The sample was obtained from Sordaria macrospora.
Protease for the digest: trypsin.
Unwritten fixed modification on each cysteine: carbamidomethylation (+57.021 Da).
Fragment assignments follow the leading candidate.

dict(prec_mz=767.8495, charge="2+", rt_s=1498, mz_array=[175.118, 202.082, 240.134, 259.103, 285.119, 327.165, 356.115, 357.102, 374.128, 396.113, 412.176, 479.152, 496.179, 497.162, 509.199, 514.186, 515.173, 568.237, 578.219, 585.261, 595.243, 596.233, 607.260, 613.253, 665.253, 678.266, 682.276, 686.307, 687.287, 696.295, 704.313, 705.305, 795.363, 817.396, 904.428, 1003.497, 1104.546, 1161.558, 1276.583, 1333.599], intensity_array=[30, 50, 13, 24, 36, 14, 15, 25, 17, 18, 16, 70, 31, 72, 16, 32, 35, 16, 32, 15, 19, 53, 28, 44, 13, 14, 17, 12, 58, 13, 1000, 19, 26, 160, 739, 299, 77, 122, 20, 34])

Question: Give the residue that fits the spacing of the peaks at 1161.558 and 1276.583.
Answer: The residue matching the gap of 115.025 is aspartate (D), residue mass 115.027.

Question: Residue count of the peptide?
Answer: Its length is 15 residues.

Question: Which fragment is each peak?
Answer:
| m/z | ion |
|---|---|
| 175.118 | y1 |
| 607.260 | y5 |
| 704.313 | y6 |
| 817.396 | y7 |
| 904.428 | y8 |
| 1003.497 | y9 |
| 1104.546 | y10 |
| 1161.558 | y11 |
| 1276.583 | y12 |
| 202.082 | b2 |
| 259.103 | b3 |
| 374.128 | b4 |
| 686.307 | y6-H2O |
| 687.287 | y6-NH3 |
| 357.102 | b4-NH3 |
| 514.186 | b6-H2O |
| 515.173 | b6-NH3 |
| 613.253 | b7-H2O |

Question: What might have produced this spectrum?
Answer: SNGDGTVSLPSNCAR, probability 0.99

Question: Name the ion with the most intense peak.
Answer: It is y6 at m/z 704.313: the last 6 residues (PSNCAR), charge 1+.